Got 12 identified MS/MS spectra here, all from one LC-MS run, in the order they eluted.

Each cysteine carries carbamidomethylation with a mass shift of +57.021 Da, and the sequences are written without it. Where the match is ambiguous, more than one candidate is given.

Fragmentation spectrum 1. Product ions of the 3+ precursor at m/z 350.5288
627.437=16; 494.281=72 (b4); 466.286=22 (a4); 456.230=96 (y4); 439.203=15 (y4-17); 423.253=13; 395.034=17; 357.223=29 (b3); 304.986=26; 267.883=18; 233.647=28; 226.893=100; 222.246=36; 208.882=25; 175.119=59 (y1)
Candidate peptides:
* RLSHVSGHR with an M+1 precursor, secure, 98%
Intensity explained: 51%; Backbone bonds with an ion: 4 of 8; Protein's organism: Mus musculus

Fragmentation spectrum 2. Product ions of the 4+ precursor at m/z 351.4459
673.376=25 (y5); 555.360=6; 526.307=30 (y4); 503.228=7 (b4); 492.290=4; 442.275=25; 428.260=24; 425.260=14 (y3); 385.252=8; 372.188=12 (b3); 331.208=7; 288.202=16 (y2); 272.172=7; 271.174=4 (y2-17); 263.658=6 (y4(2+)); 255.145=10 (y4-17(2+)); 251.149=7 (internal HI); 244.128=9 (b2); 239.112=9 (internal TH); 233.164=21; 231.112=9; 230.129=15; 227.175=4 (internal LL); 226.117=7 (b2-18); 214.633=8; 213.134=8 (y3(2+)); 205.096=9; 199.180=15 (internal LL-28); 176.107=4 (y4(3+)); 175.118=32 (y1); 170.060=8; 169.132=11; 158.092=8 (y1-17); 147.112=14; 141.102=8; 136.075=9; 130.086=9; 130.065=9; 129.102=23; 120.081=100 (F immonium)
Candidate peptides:
* DKQMLLFTHIR with an M+1 precursor, secure, 99%
Intensity explained: 58%; Backbone bonds with an ion: 8 of 10; Protein's organism: Mus musculus

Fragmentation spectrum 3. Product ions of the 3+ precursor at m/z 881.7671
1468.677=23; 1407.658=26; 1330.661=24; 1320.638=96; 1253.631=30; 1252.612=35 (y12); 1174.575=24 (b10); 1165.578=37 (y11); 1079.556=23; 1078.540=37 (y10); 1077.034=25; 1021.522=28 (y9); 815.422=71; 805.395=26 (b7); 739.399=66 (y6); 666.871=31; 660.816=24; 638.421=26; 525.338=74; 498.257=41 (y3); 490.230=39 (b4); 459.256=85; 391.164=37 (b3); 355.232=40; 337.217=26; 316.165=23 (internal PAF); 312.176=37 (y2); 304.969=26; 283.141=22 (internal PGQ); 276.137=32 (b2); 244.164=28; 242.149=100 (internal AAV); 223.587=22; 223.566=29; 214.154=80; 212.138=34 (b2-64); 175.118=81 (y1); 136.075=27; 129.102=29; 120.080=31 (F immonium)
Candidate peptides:
* M[Oxidation]KDVPAFLQQSQSSGPGQAAVWHR with an M+2 precursor, secure, 98%
Intensity explained: 46%; Backbone bonds with an ion: 13 of 23; Protein's organism: Mus musculus

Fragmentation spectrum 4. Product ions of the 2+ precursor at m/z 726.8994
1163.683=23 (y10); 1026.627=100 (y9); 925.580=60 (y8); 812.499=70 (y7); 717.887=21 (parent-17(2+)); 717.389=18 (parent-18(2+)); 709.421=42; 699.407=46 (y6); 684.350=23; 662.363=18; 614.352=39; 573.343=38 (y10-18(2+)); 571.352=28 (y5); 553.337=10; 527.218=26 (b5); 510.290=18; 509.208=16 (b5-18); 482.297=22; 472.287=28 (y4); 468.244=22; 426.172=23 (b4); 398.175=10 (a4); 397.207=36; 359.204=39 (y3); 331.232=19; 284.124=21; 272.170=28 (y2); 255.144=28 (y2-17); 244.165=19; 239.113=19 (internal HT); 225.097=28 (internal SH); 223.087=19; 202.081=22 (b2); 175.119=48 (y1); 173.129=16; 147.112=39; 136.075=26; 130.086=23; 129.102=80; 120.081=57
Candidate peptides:
* NSSHTLLQVLSPR with an M+1 precursor, secure, 99%
Intensity explained: 57%; Backbone bonds with an ion: 11 of 12; Protein's organism: Mus musculus

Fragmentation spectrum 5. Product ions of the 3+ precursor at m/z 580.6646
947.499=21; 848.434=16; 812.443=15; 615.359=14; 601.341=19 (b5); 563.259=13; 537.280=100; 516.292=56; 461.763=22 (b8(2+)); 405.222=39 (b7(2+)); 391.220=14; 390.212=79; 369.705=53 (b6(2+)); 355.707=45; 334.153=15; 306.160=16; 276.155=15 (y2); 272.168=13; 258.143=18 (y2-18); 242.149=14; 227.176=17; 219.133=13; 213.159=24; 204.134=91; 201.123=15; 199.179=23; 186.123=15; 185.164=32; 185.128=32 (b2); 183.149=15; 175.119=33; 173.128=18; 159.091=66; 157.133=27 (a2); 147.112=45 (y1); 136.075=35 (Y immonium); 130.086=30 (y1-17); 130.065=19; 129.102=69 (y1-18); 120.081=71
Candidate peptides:
* AIRPYHALLLLSDEK with an M+1 precursor, secure, 99%
Intensity explained: 31%; Backbone bonds with an ion: 7 of 14; Protein's organism: Mus musculus

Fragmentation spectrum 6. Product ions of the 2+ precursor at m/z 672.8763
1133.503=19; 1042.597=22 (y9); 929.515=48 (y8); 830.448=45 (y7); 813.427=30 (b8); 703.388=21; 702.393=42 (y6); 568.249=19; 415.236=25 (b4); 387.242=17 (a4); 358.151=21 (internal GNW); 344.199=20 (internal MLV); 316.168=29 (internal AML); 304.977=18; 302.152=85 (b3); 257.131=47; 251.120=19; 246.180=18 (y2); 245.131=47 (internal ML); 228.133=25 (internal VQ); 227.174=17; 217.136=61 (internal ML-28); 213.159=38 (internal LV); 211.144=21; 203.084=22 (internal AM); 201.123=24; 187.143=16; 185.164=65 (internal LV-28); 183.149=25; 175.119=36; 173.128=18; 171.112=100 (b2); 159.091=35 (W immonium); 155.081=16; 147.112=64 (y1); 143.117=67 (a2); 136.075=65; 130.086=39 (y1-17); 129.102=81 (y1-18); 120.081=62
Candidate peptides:
* VAMLVQGNWVVK with an M+1 precursor, secure, 99%
Intensity explained: 70%; Backbone bonds with an ion: 8 of 11; Protein's organism: Mus musculus

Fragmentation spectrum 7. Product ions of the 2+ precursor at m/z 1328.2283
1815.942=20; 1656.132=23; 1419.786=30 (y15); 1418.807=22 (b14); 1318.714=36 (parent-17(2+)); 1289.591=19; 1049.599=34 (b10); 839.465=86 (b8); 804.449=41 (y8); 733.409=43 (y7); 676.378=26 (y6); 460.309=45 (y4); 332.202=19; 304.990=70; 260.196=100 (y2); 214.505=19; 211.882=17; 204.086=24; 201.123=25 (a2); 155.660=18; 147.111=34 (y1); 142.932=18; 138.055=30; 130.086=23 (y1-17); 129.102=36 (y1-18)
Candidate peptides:
* EVANAVVRPLGQALGTSSVAGSESLLK with an M+2 precursor, probable, 90%
Intensity explained: 68%; Backbone bonds with an ion: 10 of 26; Protein's organism: Mus musculus

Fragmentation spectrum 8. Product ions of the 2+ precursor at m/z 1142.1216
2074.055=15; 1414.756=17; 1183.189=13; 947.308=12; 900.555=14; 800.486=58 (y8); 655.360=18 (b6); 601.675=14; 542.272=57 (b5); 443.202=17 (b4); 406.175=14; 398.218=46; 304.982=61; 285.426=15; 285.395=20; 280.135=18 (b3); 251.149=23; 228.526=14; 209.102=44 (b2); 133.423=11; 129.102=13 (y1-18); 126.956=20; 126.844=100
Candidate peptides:
* HAAYVLLTGPASSDVPGLVSVTK with an M+1 precursor, probable, 90%
Intensity explained: 36%; Backbone bonds with an ion: 6 of 22; Protein's organism: Mus musculus

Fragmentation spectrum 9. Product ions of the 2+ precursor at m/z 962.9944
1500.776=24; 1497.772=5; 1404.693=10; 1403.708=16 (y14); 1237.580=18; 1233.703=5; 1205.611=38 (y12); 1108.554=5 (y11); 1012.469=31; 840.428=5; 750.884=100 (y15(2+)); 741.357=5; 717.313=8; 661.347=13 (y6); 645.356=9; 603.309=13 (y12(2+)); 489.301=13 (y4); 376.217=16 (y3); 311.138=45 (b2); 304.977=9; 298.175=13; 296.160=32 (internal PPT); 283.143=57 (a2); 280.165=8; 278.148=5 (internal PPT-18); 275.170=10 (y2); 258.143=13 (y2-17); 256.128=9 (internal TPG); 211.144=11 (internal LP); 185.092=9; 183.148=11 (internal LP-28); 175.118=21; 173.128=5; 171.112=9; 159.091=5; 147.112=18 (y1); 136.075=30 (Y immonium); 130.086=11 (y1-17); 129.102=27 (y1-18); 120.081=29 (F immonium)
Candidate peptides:
* FYLPPTPGSGFVGDITQK with an M+1 precursor, secure, 99%
Intensity explained: 72%; Backbone bonds with an ion: 10 of 17; Protein's organism: Mus musculus

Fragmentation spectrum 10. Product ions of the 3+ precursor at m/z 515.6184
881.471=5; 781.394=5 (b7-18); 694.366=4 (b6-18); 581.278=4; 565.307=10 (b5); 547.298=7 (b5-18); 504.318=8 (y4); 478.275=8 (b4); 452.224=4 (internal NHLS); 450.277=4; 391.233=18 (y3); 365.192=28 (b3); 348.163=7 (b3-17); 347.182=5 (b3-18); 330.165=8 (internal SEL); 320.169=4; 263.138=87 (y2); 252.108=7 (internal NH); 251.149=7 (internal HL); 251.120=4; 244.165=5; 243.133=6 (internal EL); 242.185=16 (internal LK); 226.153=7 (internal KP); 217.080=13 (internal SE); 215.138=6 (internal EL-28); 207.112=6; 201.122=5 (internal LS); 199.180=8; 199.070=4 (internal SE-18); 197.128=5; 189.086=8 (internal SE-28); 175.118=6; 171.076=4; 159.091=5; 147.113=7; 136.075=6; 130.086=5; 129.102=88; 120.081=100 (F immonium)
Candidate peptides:
* LNHLSFSELLKPF, secure, 99%
Intensity explained: 69%; Backbone bonds with an ion: 6 of 12; Protein's organism: Mus musculus

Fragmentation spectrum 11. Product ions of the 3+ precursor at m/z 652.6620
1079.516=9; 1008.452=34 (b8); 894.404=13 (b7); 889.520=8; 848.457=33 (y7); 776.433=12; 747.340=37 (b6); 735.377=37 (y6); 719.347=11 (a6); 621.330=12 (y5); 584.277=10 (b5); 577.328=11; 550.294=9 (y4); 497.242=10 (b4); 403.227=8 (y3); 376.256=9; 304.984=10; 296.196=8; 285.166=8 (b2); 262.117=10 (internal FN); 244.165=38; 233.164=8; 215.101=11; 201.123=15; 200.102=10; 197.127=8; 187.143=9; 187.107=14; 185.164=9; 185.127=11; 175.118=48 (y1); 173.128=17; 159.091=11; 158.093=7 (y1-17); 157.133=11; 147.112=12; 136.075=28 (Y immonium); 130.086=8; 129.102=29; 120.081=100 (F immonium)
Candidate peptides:
* RQPDSYFNVLNAFLDR with an M+1 precursor, secure, 99%
Intensity explained: 59%; Backbone bonds with an ion: 12 of 15; Protein's organism: Mus musculus

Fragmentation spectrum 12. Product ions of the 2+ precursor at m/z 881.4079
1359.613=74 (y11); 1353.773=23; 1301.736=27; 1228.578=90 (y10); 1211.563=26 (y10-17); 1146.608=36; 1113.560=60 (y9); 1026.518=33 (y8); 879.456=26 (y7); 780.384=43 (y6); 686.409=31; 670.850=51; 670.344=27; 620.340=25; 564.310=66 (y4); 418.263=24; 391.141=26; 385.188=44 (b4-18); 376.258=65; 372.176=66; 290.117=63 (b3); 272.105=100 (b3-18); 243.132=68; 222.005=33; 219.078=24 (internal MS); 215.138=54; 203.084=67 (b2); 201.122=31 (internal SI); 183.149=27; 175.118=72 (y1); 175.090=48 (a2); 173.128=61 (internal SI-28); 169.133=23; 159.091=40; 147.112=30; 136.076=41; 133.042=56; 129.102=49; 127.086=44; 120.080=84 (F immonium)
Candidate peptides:
* AMSIMN[Deamidated]SFVTDIFER, secure, 99%
Intensity explained: 54%; Backbone bonds with an ion: 10 of 14; Protein's organism: Mus musculus

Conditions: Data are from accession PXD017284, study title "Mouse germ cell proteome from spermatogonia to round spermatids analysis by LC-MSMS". Source species: Mus musculus. Experimental condition: material: male germ cells; fraction: fraction 5. Protease for the digest: trypsin. MS2 spectra: HCD, acquired on Q Exactive HF.